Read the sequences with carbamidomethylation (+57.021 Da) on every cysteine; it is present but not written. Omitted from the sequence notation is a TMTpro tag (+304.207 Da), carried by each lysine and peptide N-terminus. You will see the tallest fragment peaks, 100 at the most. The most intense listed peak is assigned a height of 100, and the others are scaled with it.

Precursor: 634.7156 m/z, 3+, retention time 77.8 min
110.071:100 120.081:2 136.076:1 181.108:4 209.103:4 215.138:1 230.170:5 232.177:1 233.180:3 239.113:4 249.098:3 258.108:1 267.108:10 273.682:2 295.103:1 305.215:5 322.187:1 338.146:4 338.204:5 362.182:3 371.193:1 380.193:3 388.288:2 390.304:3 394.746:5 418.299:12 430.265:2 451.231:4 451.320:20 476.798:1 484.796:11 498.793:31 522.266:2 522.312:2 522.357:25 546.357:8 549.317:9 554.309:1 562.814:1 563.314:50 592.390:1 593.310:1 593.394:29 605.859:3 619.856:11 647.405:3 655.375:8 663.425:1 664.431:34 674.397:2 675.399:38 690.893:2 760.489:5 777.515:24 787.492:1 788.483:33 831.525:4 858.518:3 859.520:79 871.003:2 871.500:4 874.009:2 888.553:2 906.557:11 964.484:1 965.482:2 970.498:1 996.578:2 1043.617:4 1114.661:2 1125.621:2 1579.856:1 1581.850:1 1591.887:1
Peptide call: IQELAHELAAAK (confidence 99%)
Chemical formula: C73[13C]14H146N18[15N]4O24
Monoisotopic mass: 1901.1231 Da
Precursor mass error: +1.0 ppm
Share of listed intensity explained: 90%
Cleavages seen: 11 of 11
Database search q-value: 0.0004
Protein: Peroxisomal membrane protein PEX14 (PEX14, O75381)
Species: Homo sapiens
Residues the ladder does not order: none
Annotated peaks: 110.071 (immonium H); 181.108 (int(AH-CO)); 209.103 (int(AH)); 239.113 (int(HE-CO)); 249.098 (int(HE-H2O)); 258.108 (int(QE)); 267.108 (int(HE)); 305.215 (tag ion); 322.187 (int(LAH)); 338.146 (int(AHE)); 362.182 (int(HEL-H2O)); 371.193 (int(QEL)); 380.193 (int(HEL)); 390.304 (a(1)); 418.299 (b(1)); 451.231 (int(ELAH)); 451.320 (y(1)); 498.793 (b(6)++); 522.312 (y(7)++); 522.357 (y(2)); 546.357 (b(2)); 549.317 (y(8)-NH3++); 554.309 (b(7)-H2O++); 563.314 (b(7)++); 593.394 (y(3)); 605.859 (y(9)-NH3++); 619.856 (b(8)++); 647.405 (a(3)); 655.375 (b(9)++); 664.431 (y(4)); 675.399 (b(3)); 690.893 (b(10)++); 760.489 (y(5)-NH3); 777.515 (y(5)); 788.483 (b(4)); 831.525 (a(5)); 859.520 (b(5)); 888.553 (y(6)-H2O); 906.557 (y(6)); 996.578 (b(6)); 1043.617 (y(7)); 1114.661 (y(8)); 1125.621 (b(7))

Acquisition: The sample derives from Homo sapiens. Sample details: material: cells. The protease used was trypsin. The spectra were recorded with HCD fragmentation.